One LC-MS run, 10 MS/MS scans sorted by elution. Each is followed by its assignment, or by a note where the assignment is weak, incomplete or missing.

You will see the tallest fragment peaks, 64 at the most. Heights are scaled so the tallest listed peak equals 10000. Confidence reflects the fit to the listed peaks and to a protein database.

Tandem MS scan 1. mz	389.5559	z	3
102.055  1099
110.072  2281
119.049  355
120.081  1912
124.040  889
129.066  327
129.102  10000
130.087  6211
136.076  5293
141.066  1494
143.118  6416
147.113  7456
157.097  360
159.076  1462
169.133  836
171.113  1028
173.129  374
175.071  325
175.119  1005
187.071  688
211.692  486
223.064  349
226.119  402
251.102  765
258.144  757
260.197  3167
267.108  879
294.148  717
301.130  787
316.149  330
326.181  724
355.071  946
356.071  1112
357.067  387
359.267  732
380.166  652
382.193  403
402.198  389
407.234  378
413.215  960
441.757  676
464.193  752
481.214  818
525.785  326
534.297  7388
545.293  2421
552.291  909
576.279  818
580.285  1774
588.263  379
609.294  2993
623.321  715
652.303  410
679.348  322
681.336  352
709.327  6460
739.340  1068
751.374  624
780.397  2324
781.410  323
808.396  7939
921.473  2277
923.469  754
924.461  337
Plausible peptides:
- VGQH(+57.02)TVEVLK [leaning]
What each peak is:
E immonium	102.055
H immonium	110.072
a2	129.102
y1-NH3	130.087
y1	147.113
b2	157.097
y2	260.197
y3	359.267
int GQH(+57.02)	380.166
y7++	441.757
int GQH(+57.02)T	481.214
y9-NH3++	525.785
y9++	534.297
a5	552.291
b5	580.285
b6	679.348
a7	780.397
b7	808.396

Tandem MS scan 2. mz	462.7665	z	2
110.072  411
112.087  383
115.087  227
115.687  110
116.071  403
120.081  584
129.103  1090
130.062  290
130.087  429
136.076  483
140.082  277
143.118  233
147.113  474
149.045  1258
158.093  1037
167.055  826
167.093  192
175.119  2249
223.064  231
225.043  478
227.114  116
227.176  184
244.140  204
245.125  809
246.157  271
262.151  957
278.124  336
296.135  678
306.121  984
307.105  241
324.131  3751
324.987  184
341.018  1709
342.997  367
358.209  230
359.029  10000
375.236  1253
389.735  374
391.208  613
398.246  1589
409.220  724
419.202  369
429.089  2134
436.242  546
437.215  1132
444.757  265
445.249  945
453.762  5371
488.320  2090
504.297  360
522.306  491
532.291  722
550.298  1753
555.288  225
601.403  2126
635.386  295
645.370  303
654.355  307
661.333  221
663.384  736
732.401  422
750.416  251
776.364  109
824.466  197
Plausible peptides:
- EH(+57.02)ILLSR [leaning]
What each peak is:
H immonium	110.072
R-NH3 immonium	112.087
y1-NH3	158.093
y1	175.119
int IL	227.176
y2-H2O	244.140
y2-NH3	245.125
y2	262.151
a2	296.135
b2-H2O	306.121
b2	324.131
y3-NH3	358.209
y3	375.236
y6-NH3++	389.735
y6++	398.246
a3	409.220
b3-H2O	419.202
b3	437.215
p-H2O++	453.762
y4	488.320
a4	522.306
b4-H2O	532.291
b4	550.298
y5	601.403
a5	635.386
b5-H2O	645.370
b5	663.384
b6-H2O	732.401
b6	750.416

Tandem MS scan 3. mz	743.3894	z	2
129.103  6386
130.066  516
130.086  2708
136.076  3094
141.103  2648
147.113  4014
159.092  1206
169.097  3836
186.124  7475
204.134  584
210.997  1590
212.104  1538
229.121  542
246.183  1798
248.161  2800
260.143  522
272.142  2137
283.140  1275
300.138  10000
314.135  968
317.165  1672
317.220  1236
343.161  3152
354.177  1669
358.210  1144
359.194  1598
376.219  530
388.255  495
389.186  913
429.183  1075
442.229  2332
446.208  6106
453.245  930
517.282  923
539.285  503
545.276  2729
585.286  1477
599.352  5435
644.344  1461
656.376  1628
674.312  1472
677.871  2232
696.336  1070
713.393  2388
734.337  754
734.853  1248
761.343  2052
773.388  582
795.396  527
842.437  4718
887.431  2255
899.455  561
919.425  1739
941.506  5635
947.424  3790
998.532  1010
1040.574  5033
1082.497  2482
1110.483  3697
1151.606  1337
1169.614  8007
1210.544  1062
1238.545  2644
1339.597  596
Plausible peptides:
- MK(+57.02)EVVENPNAAVK [leaning]
- (+57.02)-MKEVVENPNAAVK [doubtful]
What each peak is, assuming the first:
y1-H2O	129.103
y1-NH3	130.086
y1	147.113
int NP	212.104
int EV	229.121
y2	246.183
int PNA	283.140
b2-NH3	300.138
b2	317.165
y3	317.220
int VEN	343.161
int PNAA	354.177
y4	388.255
b3-NH3	429.183
int VVEN	442.229
b3	446.208
int PNAAV	453.245
a4	517.282
b4	545.276
b10++	585.286
y6	599.352
b5	644.344
y12++	677.871
y7	713.393
b6	773.388
y8	842.437
b7	887.431
y9	941.506
y10	1040.574
y11-H2O	1151.606
y11	1169.614

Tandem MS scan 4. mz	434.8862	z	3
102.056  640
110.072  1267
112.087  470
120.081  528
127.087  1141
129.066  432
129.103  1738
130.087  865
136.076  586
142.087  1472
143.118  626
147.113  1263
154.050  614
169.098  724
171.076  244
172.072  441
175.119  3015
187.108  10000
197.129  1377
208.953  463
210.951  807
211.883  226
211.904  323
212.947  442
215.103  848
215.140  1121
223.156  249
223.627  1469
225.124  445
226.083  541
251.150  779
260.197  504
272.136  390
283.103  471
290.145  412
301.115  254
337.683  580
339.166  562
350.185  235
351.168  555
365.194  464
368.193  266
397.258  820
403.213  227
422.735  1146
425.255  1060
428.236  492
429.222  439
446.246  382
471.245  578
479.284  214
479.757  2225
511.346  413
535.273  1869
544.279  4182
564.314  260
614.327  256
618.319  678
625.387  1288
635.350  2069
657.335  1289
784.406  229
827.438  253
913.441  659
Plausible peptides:
- DVENGILDRDR via the M+1 peak [confident]
What each peak is:
E immonium	102.056
R-NH3 immonium	112.087
int NG	172.072
y1	175.119
a2	187.108
b2	215.103
y3++	223.627
y2-H2O	272.136
int ENG-H2O	283.103
y2	290.145
int ENG	301.115
y5++	337.683
y7++	422.735
y3-H2O	428.236
y3-NH3	429.222
y3	446.246
y8-NH3++	471.245
y8++	479.757
y9-H2O++	535.273
y9++	544.279
y5-NH3	657.335
y7-NH3	827.438

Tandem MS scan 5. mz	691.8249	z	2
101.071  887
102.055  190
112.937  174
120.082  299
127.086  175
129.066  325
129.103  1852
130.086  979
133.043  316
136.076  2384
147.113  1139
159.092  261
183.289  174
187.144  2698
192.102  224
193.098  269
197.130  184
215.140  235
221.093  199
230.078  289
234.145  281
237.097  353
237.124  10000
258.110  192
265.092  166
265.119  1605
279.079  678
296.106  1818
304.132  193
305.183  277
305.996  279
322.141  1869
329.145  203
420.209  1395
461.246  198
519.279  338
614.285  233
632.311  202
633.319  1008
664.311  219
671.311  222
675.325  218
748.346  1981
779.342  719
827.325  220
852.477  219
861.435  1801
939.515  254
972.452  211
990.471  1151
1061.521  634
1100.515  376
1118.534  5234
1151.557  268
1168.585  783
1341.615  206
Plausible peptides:
- TYGAEIN(+0.98)NVDASK [confident]
What each peak is:
int GA-CO	101.071
E immonium	102.055
int GA	129.066
y1-H2O	129.103
y1-NH3	130.086
Y immonium	136.076
y1	147.113
int YG-CO	193.098
int YG	221.093
int N(+0.98)N	230.078
y2	234.145
a2	237.124
int GAE	258.110
b2	265.119
b3-H2O	304.132
y3	305.183
b3	322.141
int N(+0.98)NV	329.145
y4	420.209
y5	519.279
y6	633.319
y7	748.346
y8	861.435
y9-H2O	972.452
y9	990.471
y10	1061.521
y11-H2O	1100.515
y11	1118.534

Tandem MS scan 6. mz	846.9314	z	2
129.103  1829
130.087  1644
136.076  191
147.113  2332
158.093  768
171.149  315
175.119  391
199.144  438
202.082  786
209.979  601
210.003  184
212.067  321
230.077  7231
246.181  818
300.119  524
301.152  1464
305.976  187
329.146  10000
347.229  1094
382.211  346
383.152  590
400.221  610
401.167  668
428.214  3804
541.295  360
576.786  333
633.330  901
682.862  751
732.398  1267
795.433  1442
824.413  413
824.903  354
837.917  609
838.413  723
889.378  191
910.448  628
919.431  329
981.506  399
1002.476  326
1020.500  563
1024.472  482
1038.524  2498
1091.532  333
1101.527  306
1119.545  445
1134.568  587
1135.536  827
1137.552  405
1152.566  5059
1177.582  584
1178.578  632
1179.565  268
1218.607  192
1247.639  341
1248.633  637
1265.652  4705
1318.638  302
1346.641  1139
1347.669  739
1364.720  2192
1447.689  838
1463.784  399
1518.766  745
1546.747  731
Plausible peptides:
- (+57.02)-GDVVINGADRYETVK [leaning]
What each peak is:
y1-H2O	129.103
y1-NH3	130.087
Y immonium	136.076
y1	147.113
int VV-CO	171.149
int VV	199.144
a2	202.082
b2-H2O	212.067
b2	230.077
y2	246.181
a3	301.152
b3	329.146
y3	347.229
a4	400.221
b4	428.214
b5	541.295
y10++	576.786
y11++	633.330
y12++	682.862
y13++	732.398
y6	795.433
p-NH3++	838.413
y8	981.506
y9	1038.524
y10-NH3	1135.536
y10	1152.566
y11-H2O	1247.639
y11-NH3	1248.633
y11	1265.652
a12	1318.638
b12	1346.641
y12	1364.720
b13	1447.689
y13	1463.784
a14	1518.766
b14	1546.747

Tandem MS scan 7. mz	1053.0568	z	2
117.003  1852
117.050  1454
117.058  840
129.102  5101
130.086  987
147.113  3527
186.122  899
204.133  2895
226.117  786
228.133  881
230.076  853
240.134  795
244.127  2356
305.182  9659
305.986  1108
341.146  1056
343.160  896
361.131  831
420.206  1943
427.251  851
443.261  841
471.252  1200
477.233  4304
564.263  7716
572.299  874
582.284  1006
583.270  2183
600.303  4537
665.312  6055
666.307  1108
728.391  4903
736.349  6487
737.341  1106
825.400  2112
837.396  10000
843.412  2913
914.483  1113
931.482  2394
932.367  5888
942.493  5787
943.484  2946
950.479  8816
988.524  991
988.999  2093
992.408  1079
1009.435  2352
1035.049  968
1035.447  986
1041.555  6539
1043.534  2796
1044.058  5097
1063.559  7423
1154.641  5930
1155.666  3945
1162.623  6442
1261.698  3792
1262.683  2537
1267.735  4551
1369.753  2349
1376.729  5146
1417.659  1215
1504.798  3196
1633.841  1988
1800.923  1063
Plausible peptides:
- KDNLEKDVVILTATSGDTGK via the M+1 peak [confident]
What each peak is:
y1-H2O	129.102
y1-NH3	130.086
y1	147.113
y2-H2O	186.122
y2	204.133
b2-H2O	226.117
int NL	228.133
int DN	230.076
b2	244.127
y3	305.182
b3-NH3	341.146
int DNL	343.160
y4	420.206
a4	443.261
b4	471.252
y5	477.233
y6	564.263
b5-H2O	582.284
b5-NH3	583.270
b5	600.303
y7	665.312
b6	728.391
y8	736.349
b7-H2O	825.400
y9	837.396
b7	843.412
b8	942.493
y10	950.479
y19++	988.524
b9	1041.555
p-H2O++	1043.534
p-NH3++	1044.058
y11	1063.559
b10	1154.641
y12	1162.623
y13	1261.698
b11	1267.735
y14	1376.729
y15	1504.798
y16	1633.841

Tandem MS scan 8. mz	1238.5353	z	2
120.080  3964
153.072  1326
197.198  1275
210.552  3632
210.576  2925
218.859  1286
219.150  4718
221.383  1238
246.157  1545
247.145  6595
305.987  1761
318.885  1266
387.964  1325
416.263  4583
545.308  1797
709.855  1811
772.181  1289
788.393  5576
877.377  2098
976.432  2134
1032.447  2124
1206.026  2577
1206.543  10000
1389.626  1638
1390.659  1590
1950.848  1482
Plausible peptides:
- VFVDFDSEM(+15.99)DKNEDNEEGIAR via the M+1 peak [fairly confident]
What each peak is:
F immonium	120.080
a2	219.150
y2	246.157
b2	247.145
y4	416.263
y5	545.308
y7	788.393
y12	1389.626

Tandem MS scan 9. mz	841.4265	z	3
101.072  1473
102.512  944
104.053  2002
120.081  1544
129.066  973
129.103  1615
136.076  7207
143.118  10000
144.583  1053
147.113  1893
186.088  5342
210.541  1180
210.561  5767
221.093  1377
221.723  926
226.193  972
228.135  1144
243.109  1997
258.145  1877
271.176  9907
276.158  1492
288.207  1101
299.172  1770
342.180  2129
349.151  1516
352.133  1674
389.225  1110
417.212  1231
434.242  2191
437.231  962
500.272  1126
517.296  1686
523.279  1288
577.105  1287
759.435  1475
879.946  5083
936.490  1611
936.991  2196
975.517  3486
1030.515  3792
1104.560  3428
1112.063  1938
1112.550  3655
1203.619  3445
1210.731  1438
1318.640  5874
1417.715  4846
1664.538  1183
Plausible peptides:
- GAGIYGMIGGQVVDVESENKQIEK via the M+1 peak [confident]
What each peak is:
a2	101.072
M immonium	104.053
b2	129.066
y1-H2O	129.103
Y immonium	136.076
y1	147.113
b3	186.088
int YG	221.093
int QV	228.135
int GGQ	243.109
y2-H2O	258.145
a4	271.176
y2	276.158
b4	299.172
int GGQV	342.180
int YGM	352.133
y4-NH3	500.272
y4	517.296
y6	759.435
y16++	879.946
y17++	936.490
y17++ isotope	936.991
y8	975.517
y19++	1030.515
b12	1104.560
y20++	1112.063
b13	1203.619
b14	1318.640
b15	1417.715

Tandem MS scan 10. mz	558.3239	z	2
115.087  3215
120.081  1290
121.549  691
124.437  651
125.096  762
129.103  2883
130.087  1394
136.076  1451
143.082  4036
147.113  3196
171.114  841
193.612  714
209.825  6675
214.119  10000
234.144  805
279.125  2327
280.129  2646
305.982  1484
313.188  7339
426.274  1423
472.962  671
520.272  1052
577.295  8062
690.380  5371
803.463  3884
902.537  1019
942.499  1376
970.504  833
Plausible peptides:
- (+43.01)-VAVILGTGGASK [fairly confident]
What each peak is:
a1	115.087
y1-H2O	129.103
y1-NH3	130.087
b1	143.082
y1	147.113
int AV	171.114
b2	214.119
y2	234.144
b3	313.188
b4	426.274
y6	520.272
y7	577.295
y8	690.380
y9	803.463
y10	902.537

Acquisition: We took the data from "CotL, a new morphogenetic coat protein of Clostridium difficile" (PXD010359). Sample source (organism): Clostridioides difficile 630. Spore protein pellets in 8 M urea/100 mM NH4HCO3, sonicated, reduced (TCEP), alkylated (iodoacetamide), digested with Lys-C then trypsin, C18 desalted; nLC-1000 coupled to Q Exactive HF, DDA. The sample: strain: 630; material: spores; extract: total spore proteins, urea 8 M. Digestion enzyme: trypsin. MS2 spectra: HCD, acquired on Q Exactive HF.